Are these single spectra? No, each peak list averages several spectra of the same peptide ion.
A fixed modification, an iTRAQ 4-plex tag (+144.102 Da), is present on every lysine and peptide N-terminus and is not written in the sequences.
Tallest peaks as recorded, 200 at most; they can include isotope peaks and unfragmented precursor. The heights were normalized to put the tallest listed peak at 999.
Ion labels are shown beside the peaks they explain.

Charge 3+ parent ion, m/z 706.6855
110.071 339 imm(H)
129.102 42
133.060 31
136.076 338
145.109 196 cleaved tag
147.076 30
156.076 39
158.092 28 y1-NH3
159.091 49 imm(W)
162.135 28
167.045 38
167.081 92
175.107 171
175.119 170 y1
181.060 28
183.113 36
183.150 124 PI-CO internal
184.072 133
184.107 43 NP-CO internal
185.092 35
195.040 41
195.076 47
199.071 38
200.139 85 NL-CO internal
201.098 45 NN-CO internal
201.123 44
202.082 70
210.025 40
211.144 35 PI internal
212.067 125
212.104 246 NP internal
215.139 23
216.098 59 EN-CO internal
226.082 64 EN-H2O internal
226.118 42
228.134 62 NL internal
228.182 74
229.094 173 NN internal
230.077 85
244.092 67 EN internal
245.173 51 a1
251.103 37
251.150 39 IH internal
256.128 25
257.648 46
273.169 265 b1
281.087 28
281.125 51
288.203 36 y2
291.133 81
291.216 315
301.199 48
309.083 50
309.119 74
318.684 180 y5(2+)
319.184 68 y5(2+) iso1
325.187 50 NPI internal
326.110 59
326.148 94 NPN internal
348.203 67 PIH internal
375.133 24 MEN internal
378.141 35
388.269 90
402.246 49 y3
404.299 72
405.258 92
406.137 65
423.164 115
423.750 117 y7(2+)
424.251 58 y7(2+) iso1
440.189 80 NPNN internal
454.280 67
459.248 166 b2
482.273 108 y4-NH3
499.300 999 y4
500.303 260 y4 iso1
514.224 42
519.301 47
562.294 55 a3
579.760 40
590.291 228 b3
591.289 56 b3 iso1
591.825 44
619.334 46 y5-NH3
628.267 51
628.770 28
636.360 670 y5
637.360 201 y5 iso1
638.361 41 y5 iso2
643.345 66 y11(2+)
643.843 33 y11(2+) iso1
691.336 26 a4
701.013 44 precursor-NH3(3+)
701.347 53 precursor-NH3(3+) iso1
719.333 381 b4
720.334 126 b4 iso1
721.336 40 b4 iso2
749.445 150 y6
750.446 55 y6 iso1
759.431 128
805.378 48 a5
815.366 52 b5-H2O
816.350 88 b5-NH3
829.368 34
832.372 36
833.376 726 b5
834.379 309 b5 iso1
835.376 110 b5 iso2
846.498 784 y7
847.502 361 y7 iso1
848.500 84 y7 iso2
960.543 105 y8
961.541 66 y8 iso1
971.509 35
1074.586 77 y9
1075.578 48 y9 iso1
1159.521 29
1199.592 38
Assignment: QWMENPNNNPIHPNLR - near certain, 99%
Mods: only the fixed ones
Matched intensity: 73%
Backbone bonds with an ion: 14 of 15
Residues whose order the peaks leave open: P6-N7

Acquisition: This sample is of Plasmodium falciparum origin. Precursors were fragmented using HCD.